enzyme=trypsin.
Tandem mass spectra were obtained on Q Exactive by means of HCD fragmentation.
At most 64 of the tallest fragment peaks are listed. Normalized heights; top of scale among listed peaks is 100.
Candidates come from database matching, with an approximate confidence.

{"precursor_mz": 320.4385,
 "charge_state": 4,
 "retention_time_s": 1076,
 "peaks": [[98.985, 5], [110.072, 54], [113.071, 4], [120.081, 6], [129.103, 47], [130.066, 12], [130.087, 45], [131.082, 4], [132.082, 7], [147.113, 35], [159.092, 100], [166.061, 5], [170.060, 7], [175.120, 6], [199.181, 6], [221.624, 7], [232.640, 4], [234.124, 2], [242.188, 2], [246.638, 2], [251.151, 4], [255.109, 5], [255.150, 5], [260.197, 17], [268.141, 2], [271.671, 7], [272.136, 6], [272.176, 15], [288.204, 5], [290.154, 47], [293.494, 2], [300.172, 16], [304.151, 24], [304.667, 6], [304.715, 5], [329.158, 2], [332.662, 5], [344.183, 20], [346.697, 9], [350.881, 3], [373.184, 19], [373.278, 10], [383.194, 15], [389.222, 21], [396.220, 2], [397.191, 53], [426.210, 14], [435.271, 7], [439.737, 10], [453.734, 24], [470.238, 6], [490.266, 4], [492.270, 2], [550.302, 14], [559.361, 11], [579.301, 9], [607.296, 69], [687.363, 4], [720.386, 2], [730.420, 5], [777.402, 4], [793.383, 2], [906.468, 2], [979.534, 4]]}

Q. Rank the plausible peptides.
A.
1. IDRTPHWLIK | 0.99

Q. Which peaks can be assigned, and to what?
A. y1 +K 147.113, y2 +I 260.197, y3 +L 373.278, y4 +W 559.361, y8^3 350.881, y9^3 +D 389.222, b6 720.386, b7 +W 906.468, b7^2 453.734, y1-H2O 129.103, y1-NH3 130.087, y2-H2O 242.188, y4-NH3^2 271.671, int(DRT) 373.184, int(DRTP) 470.238, int(RTPH) 492.270, imm. H 110.072, imm. W 159.092